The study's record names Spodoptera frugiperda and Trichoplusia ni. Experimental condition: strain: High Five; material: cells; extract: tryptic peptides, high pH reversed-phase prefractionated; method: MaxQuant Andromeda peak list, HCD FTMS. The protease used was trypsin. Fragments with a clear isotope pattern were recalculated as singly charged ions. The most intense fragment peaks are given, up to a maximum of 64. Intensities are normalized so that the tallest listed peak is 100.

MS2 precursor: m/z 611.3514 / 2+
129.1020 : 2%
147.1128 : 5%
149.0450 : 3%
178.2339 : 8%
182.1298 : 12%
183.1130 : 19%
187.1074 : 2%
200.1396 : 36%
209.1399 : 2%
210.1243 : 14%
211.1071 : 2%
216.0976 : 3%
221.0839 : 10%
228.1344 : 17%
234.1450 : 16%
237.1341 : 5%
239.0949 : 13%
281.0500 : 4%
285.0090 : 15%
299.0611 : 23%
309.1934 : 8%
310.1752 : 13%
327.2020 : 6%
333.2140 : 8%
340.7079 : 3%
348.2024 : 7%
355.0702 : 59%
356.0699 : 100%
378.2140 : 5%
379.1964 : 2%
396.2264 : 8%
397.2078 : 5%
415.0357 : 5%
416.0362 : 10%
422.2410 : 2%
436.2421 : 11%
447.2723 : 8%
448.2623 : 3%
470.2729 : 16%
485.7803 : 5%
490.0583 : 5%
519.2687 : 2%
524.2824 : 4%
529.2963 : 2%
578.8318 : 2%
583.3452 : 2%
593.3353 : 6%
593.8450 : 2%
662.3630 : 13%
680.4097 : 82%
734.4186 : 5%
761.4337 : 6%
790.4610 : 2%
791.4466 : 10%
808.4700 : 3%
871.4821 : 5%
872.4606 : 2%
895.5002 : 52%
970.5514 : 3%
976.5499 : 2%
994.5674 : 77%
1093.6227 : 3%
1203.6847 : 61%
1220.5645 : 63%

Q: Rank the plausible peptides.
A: QVVSQPLHVSK
Confidence in the match: 99%
Alternative assignments: none

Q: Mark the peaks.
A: y6 at 680.4097, y9 at 994.5674, y8 at 895.5002, a2 at 200.1396, b2 at 228.1344, y4 at 470.2729, y2 at 234.1450, b2-18 at 210.1243, b3-17 at 310.1752, b8-18^2 at 436.2421, y7-17 at 791.4466, b4-18 at 396.2264, y3 at 333.2140, int(PLHV) at 447.2723, b3-18 at 309.1934, int(PLH) at 348.2024, b3 at 327.2020, b8-18 at 871.4821, b7-18 at 734.4186, b4-17 at 397.2078, int(HV) at 237.1341, y1 at 147.1128, b9-18^2 at 485.7803, b5-18 at 524.2824, y7 at 808.4700, b9-18 at 970.5514, int(SQ) at 216.0976, y6^2 at 340.7079, y7-18 at 790.4610, b10-18^2 at 529.2963, y9-18 at 976.5499, b8-17 at 872.4606, b2-17 at 211.1071, y1-18 at 129.1020, int(VS) at 187.1074, int(HV-28) at 209.1399